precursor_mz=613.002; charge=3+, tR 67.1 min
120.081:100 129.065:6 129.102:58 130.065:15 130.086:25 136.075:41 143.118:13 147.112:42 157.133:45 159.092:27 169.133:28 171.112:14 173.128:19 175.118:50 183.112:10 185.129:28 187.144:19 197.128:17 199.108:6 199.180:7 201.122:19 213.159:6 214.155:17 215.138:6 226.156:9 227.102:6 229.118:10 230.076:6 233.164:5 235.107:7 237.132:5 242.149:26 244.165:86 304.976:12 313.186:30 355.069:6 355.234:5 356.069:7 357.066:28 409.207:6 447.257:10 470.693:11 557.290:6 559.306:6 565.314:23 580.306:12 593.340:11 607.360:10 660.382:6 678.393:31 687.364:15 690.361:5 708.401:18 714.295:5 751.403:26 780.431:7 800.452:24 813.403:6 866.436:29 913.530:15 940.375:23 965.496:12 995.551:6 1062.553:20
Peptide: VHTVQLPPVN[Deamidated]SASFALR
Est. probability: 0.99
Elemental formula: C83H133N23O24; Theoretical neutral mass: 1835.9894 Da; Matched intensity: 27%; Protein: Scm polycomb group protein like 2 (Scml2, B1AVB3); Precursor neutral mass: 1835.984 Da; Residues the ladder does not order: V1-H2, T3-Q5, S11-A12, S13-L16
Ion assignments:
mz,ion
120.081,immonium F
175.118,y1
237.132,b2
409.207,PPVN[Deamidated] internal
565.314,b5
580.306,y11²⁺
593.340,y5
660.382,b6-H2O
678.393,b6
751.403,y7
866.436,y8
965.496,y9
1062.553,y10

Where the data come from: The sample derives from Mus musculus. Experimental condition: material: male germ cells; fraction: fraction 4. Proteins were digested with trypsin. Note that the data were acquired on Q Exactive HF with HCD fragmentation.